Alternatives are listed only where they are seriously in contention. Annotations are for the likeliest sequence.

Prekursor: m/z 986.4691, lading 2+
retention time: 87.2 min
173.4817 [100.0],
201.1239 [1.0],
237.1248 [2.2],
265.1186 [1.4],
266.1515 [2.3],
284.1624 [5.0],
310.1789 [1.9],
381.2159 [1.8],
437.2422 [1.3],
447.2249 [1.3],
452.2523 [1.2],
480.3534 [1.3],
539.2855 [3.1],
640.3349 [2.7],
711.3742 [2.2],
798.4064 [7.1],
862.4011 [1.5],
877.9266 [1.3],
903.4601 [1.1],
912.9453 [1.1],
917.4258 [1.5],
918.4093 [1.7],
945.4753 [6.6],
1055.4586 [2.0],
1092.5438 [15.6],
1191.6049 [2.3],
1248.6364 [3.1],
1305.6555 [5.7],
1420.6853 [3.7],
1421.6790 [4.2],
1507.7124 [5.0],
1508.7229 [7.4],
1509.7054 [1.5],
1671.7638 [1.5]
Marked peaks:
310.1789 → y2
381.2159 → y3
452.2523 → y4
539.2855 → y5
640.3349 → y6
711.3742 → y7
798.4064 → y8
945.4753 → y9
1092.5438 → y10
1191.6049 → y11
1248.6364 → y12
1305.6555 → y13
1420.6853 → y14
1507.7124 → y15
201.1239 → b2
284.1624 → b3-H2O
447.2249 → b4-H2O
862.4011 → b9-H2O
1421.6790 → y14 isotope
1508.7229 → y15 isotope
Likeliest peptide: LSTYSDGGVFFSATSAAYK, 0.99
PTMs: none | Theoretical neutral mass: 1970.9262 Da

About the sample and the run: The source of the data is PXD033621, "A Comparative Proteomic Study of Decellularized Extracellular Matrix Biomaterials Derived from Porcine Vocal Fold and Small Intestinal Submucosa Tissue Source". The analysed material came from Sus scrofa. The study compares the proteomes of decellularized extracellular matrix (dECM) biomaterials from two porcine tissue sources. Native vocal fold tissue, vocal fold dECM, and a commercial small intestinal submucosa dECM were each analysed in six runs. The sample: material: vocal fold; treatment: native (not decellularized). The peptides come from proteins digested with trypsin. Data acquired on Orbitrap Fusion.